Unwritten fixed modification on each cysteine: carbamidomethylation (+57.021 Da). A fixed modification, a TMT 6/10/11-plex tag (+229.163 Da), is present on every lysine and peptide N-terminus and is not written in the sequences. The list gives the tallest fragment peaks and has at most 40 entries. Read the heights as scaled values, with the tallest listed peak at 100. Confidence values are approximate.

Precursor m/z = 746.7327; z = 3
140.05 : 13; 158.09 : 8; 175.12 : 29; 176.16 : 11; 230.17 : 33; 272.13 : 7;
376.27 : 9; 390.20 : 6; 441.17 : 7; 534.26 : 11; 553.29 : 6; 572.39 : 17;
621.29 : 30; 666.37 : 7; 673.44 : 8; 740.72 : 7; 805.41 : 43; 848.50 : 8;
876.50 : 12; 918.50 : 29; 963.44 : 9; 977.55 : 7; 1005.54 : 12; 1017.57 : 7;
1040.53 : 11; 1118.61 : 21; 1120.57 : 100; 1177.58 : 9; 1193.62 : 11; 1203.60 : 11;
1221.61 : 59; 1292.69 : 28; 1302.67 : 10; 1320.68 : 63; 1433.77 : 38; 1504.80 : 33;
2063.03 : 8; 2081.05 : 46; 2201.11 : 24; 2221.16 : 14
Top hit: CKEEDTVIALSSASNR [very strong, 99%]
PTMs: only the fixed ones | Precursor mass error: +1.6 ppm | Share of listed intensity explained: 76% | Cleavages seen: 11 of 15
Peak identities:
140.05 : 13 "?"; 158.09 : 8 "y_1-NH3"; 175.12 : 29 "y_1"; 176.16 : 11 "?"; 230.17 : 33 "intact tag"; 272.13 : 7 "y_2-NH3";
376.27 : 9 "?"; 390.20 : 6 "b_1"; 441.17 : 7 "?"; 534.26 : 11 "y_5"; 553.29 : 6 "?"; 572.39 : 17 "?";
621.29 : 30 "y_6"; 666.37 : 7 "?"; 673.44 : 8 "?"; 740.72 : 7 "prec-H2O+++"; 805.41 : 43 "y_8"; 848.50 : 8 "a_3";
876.50 : 12 "b_3"; 918.50 : 29 "y_9"; 963.44 : 9 "?"; 977.55 : 7 "a_4"; 1005.54 : 12 "b_4"; 1017.57 : 7 "y_10";
1040.53 : 11 "?"; 1118.61 : 21 "y_11"; 1120.57 : 100 "b_5"; 1177.58 : 9 "?"; 1193.62 : 11 "a_6"; 1203.60 : 11 "b_6-H2O";
1221.61 : 59 "b_6"; 1292.69 : 28 "a_7"; 1302.67 : 10 "b_7-H2O"; 1320.68 : 63 "b_7"; 1433.77 : 38 "b_8"; 1504.80 : 33 "b_9";
2063.03 : 8 "?"; 2081.05 : 46 "?"; 2201.11 : 24 "?"; 2221.16 : 14 "?"

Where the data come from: Material from Nematostella vectensis was analysed. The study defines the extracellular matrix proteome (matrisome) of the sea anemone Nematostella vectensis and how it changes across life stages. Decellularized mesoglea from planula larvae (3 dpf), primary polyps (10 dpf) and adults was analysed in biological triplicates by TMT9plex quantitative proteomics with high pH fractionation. The sample: material: decellularized mesoglea (extracellular matrix). For digestion, trypsin was used. Measured on Q Exactive.